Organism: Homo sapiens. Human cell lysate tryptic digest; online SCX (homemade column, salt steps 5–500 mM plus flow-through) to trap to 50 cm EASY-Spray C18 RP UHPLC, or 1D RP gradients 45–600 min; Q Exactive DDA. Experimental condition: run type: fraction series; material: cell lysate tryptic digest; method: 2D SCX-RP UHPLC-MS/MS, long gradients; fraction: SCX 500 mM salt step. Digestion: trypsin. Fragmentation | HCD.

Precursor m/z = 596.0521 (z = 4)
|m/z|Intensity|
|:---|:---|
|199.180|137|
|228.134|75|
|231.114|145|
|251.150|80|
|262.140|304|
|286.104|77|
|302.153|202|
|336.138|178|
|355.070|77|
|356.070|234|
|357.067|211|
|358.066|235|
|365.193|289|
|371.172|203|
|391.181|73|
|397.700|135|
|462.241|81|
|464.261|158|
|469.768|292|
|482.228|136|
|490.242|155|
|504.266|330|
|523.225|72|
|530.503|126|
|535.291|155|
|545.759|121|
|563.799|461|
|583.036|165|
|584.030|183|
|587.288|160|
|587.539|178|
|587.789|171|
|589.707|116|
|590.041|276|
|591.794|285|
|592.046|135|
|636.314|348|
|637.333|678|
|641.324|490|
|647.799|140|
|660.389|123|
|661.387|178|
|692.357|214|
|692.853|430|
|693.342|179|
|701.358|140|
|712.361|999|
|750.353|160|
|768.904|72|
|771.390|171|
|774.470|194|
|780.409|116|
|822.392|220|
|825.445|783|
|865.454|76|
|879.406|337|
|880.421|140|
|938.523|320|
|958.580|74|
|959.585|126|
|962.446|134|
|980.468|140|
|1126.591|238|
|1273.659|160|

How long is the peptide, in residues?
21 residues.

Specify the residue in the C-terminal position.
K (lysine).

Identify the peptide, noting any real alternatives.
LNHVGDWGTQFGMLIAHLQ[Deamidated]DK
Reliability: 0.99

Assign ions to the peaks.
y2 = 262.140; y3 = 391.181; y4 = 504.266; y5 = 641.324; y6 = 712.361; y7 = 825.445; y8 = 938.523; y8²⁺ = 469.768; y9²⁺ = 535.291; y10 = 1126.591; y10²⁺ = 563.799; y11 = 1273.659; y11²⁺ = 637.333; y12²⁺ = 701.358; b2 = 228.134; b3 = 365.193; b4 = 464.261; b6 = 636.314; b7 = 822.392; b8 = 879.406; y12-H2O²⁺ = 692.357; y12-NH3²⁺ = 692.853; y14-H2O²⁺ = 771.390; b9-H2O = 962.446; b10-H2O²⁺ = 545.759; b12-H2O²⁺ = 647.799; precursor-NH3⁴⁺ = 591.794; int HL = 251.150; int GML = 302.153; int FGM = 336.138; precursor-NH3⁴⁺ 13C = 592.046

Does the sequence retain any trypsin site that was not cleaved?
Count: 0.

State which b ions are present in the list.
b2, b3, b4, b6, b7 and b8.

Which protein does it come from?
Arginine--tRNA ligase, cytoplasmic (RARS1, P54136), residues 235 to 255.